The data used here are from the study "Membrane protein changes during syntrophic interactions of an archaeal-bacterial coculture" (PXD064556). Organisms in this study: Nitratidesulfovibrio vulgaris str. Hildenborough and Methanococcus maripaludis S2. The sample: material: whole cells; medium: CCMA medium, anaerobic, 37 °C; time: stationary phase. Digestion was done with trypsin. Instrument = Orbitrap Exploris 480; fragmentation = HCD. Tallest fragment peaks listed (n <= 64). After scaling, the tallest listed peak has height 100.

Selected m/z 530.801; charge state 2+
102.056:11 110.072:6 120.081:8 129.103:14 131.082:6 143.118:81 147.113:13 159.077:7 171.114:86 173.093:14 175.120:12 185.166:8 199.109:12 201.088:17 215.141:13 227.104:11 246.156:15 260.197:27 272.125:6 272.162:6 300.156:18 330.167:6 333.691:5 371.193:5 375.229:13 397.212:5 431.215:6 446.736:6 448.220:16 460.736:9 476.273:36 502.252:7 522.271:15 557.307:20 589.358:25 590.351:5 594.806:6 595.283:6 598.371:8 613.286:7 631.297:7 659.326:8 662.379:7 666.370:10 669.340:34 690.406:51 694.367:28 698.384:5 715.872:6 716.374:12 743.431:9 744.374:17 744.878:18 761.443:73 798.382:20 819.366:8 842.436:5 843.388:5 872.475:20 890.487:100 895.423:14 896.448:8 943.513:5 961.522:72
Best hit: VAEATLTDIK
Confidence in the match: 0.99
Chemical formula: C46H81N11O17
Share of listed intensity explained: 64%
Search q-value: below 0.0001
Protein: HPCH/HPAI aldolase family protein (DVU_0343, Q72F71)
Precursor neutral mass: 1059.587 Da
Order not fixed by the main ion series: none
What each peak is: 102.056 imm E, 129.103 y(1)-H2O, 143.118 a(2), 147.113 y(1), 171.114 b(2), 173.093 internal AT, 201.088 internal AE, 215.141 internal TL, 260.197 y(2), 272.125 internal AEA, 272.162 a(3), 300.156 b(3), 330.167 internal LTD, 371.193 b(4), 375.229 y(3), 431.215 internal TLTD, 476.273 y(4), 589.358 y(5), 690.406 y(6), 743.431 y(7)-H2O, 761.443 y(7), 872.475 y(8)-H2O, 890.487 y(8), 943.513 y(9)-H2O, 961.522 y(9)
Apparently also in the isolation window: TGLERHPEFFEAR (3+, m/z 530.27): 159.077 b(2), 175.120 y(1), 246.156 y(2), 522.271 y(4), 557.307 b(5), 669.340 y(5), 694.367 b(6), 798.382 y(6)